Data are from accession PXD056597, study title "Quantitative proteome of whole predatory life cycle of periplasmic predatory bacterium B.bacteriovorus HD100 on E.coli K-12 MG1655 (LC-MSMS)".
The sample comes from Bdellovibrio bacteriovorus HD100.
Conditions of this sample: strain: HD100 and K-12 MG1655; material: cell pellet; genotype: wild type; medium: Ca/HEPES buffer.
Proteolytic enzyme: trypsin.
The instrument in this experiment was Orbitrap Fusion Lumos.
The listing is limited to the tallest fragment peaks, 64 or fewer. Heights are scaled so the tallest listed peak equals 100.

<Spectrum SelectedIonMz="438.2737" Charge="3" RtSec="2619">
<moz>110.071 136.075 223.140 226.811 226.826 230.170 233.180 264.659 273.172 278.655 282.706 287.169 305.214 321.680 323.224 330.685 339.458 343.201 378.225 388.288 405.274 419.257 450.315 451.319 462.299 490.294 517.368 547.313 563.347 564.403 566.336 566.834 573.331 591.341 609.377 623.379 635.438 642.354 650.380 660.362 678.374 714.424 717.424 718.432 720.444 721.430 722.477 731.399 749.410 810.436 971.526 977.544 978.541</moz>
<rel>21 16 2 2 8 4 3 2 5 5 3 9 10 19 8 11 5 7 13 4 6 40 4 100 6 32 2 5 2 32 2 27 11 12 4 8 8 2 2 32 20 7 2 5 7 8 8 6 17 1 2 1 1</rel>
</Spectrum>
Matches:
1) (tmtpro)-NATSAIK(tmtpro) 99%
Modifications: a TMTpro tag on the N-terminus and a TMTpro tag on K7; Calculated mass: 1311.8007 Da; Precursor error: -1.1 ppm; Cleavages seen: 6 of 6; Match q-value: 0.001; Organism: Bdellovibrio bacteriovorus; Neutral mass: 1311.799 Da; Order not fixed by the main ion series: none
Identified fragments:
282.71	y2²⁺
305.21	whole tag
419.26	b1
451.32	y1
462.30	a2
490.29	b2
563.35	a3
564.40	y2
573.33	b3-H2O
591.34	b3
635.44	y3
650.38	a4
660.36	b4-H2O
678.37	b4
722.48	y4
731.40	b5-H2O
749.41	b5